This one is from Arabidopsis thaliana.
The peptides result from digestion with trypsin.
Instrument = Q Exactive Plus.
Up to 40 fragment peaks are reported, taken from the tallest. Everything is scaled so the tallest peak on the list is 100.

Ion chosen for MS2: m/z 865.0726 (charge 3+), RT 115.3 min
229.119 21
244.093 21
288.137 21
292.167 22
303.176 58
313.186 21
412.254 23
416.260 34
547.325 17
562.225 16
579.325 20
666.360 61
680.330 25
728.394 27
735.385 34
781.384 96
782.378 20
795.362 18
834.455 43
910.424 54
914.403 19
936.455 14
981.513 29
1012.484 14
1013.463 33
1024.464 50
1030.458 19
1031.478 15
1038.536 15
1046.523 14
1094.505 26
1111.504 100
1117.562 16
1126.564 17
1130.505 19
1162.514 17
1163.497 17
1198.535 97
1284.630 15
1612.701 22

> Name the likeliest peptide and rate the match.
  YKGVVGMVFGDNQSSNEDSYIQR [near certain]

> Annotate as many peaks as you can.
244.09,internal NE
288.14,internal VGM
292.17,b2+
303.18,y2+
313.19,internal GVVG
416.26,y3+
547.33,b5+
579.33,y4+
666.36,y5+
735.39,b7+
781.38,y6+
834.46,b8+
910.42,y7+
981.51,b9+
1024.46,y8+
1038.54,b10+
1111.50,y9+
1198.54,y10+
1612.70,y14+

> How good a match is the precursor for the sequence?
theoretical_mz=865.0711; error=+1.7 ppm.